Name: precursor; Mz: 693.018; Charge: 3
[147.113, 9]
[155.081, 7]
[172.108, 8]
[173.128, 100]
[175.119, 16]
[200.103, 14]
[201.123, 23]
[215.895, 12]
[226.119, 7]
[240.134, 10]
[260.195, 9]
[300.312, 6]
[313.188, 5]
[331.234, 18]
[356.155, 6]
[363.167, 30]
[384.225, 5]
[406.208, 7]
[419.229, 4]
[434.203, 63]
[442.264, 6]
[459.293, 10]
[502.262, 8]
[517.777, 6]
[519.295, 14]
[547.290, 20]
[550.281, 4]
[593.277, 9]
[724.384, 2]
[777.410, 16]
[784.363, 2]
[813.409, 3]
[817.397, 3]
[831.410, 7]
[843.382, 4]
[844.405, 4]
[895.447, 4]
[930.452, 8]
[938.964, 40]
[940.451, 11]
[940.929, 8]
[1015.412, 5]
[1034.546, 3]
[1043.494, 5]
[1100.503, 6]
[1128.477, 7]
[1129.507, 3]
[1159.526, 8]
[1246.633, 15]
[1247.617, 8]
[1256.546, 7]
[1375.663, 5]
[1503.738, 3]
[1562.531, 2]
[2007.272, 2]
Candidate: TVSGTQKEPDEKLNSTSQK (confidence 0.99)
Calculated monoisotopic mass: 2076.0335 Da; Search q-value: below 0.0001; Protein: Zinc finger protein 106 (Zfp106, R4GML0); Protein positions: 538-556; Taxon: Mus musculus
Fragment matches:
| m/z | ion |
|---|---|
| 147.11 | y1 |
| 550.28 | y5 |
| 777.41 | y7 |
| 1034.55 | y9 |
| 517.78 | y9++ |
| 1246.63 | y11 |
| 1375.66 | y12 |
| 895.45 | y16++ |
| 938.96 | y17++ |
| 201.12 | b2 |
| 831.41 | b8 |
| 1043.49 | b10 |
| 930.45 | y17-NH3++ |
| 813.41 | b8-H2O |
| 173.13 | a2 |

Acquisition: The sample was sourced from Mus musculus. Protein cleavage by trypsin. Peptides were fragmented with HCD and the spectra were recorded on Q Exactive HF-X.